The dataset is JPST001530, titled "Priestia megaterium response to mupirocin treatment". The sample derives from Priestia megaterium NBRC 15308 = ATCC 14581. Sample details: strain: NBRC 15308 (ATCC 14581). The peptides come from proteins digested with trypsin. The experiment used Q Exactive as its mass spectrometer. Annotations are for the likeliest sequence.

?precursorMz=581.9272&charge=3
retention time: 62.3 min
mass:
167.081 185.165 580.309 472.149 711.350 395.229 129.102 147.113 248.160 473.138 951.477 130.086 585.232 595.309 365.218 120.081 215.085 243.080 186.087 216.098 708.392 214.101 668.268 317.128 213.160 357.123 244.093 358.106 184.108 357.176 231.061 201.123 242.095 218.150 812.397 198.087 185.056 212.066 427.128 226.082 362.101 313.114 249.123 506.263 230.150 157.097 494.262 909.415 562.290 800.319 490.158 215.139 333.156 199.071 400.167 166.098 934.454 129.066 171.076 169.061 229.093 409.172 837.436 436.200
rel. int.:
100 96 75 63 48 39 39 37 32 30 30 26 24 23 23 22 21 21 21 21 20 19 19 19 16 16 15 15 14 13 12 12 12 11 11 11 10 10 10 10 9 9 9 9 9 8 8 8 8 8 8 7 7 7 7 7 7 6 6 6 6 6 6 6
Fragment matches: 147.113 [y1+]; 248.160 [y2+]; 395.229 [y3+]; 580.309 [y5+]; 711.350 [y6+]; 812.397 [y7+]; 490.158 [b4+]; 129.102 [y1-H2O+]; 130.086 [y1-NH3+]; 230.150 [y2-H2O+]; 506.263 [y4-NH3+]; 909.415 [y8-NH3+]; 242.095 [b2-H2O+]; 243.080 [b2-NH3+]; 357.123 [b3-H2O+]; 358.106 [b3-NH3+]; 472.149 [b4-H2O+]; 473.138 [b4-NH3+]; 585.232 [b5-H2O+]; 800.319 [b7-H2O+]; 186.087 [GQ internal]; 198.087 [TN-H2O internal]; 215.139 [LT internal]; 216.098 [TN internal]; 229.093 [NN internal]; 231.061 [DD internal]; 249.123 [FT internal]; 317.128 [MGQ internal]; 333.156 [GQF internal]; 362.101 [MDD internal]; 120.081 [imm(F)]
Peptide matches:
1. QMDDLTNNTMGQFTK, high
Formula: C71H114N20O27S2; Monoisotopic mass: 1742.7604 Da; Mass error: -0.3 ppm; Bond coverage: 7 of 14; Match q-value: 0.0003